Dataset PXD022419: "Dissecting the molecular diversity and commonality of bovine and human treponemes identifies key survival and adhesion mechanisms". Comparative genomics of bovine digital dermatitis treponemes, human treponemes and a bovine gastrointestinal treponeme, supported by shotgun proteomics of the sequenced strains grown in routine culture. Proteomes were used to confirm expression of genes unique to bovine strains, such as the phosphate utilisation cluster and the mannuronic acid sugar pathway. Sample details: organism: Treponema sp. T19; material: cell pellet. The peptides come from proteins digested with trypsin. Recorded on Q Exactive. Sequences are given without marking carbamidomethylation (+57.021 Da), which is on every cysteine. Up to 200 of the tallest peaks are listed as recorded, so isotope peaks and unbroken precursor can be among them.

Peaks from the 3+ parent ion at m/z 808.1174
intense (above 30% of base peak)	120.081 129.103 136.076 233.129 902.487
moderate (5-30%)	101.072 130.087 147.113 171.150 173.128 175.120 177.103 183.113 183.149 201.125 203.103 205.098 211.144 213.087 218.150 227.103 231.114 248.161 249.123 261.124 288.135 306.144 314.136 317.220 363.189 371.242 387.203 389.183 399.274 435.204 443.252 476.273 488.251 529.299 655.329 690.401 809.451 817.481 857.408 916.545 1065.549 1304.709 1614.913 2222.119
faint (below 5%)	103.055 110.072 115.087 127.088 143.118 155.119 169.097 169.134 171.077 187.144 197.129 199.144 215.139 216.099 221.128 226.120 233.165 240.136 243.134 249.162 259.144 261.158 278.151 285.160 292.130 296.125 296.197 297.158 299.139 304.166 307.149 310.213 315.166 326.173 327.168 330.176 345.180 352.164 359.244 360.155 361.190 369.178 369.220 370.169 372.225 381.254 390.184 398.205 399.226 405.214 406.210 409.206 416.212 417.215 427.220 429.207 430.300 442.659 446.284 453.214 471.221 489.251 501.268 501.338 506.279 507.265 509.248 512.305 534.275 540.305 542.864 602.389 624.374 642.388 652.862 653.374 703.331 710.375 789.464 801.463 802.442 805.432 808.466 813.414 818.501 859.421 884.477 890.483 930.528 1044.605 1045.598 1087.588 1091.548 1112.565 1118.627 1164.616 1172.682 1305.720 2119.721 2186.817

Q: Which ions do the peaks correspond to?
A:
147.113 y1 +K
218.150 y2 +A
317.220 y3 +V
430.300 y4 +L
501.338 y5 +A
602.389 y6 +T
817.481 y8 +NT
916.545 y9 +V
1044.605 y10 +Q
1304.709 y12 +PY
652.862 y12²⁺
315.166 b3 +GKE
416.212 b4 +T
529.299 b5 +I
642.388 b6 +I
789.464 b7 +F
890.483 b8 +T
1118.627 b10 +EV
129.103 y1-H2O
130.087 y1-NH3
201.125 y2-NH3
1045.598 y19-H2O²⁺
169.097 b2-NH3
297.158 b3-H2O
398.205 b4-H2O
624.374 b6-H2O
501.268 b9-H2O²⁺
802.442 parent-NH3³⁺
326.173 int EVP
389.183 int PYQ
427.220 int TEVP
488.251 int VPYQ
101.072 Q immonium
120.081 F immonium
136.076 Y immonium
390.184 int PYQ 13C
417.215 b4 13C
489.251 int VPYQ 13C
1305.720 y12 13C

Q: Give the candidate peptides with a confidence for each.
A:
  GKETIIFTEVPYQVNTTALVAK - very high

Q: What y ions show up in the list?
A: y1, y2, y3, y4, y5, y6, y8, y9, y10 and y12.

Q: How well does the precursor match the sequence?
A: +6.1 ppm, based on a calculated m/z of 808.1125.